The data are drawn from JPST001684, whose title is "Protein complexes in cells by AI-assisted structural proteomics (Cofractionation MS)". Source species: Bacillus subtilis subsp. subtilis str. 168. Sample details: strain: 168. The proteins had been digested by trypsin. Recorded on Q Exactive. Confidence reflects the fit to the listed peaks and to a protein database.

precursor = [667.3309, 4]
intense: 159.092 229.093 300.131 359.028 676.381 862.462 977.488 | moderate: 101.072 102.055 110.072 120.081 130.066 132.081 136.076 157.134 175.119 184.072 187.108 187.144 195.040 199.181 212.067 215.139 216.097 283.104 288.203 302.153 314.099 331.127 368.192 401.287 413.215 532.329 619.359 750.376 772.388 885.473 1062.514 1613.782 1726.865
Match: NNAILELHPGAGGTESQDWGSMLLR
Estimated confidence: 90%
Modifications: none; Formula: C114H180N34O38S; Calculated mass: 2665.2918 Da; Backbone bonds with an ion: 11 of 24; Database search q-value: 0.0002; Species: Bacillus subtilis; Order not shown by the fragments: L5-Q17
Interpreted peaks: imm. Q 101.07, imm. E 102.06, imm. H 110.07, imm. W 159.09, y(1) 175.12, b(2)-NH3 212.07, internal SQ 216.10, b(2) 229.09, b(3)-NH3 283.10, y(2) 288.20, b(3) 300.13, internal SQD 331.13, y(3) 401.29, b(4) 413.22, y(4) 532.33, y(5) 619.36, y(6) 676.38, y(7) 862.46, y(8) 977.49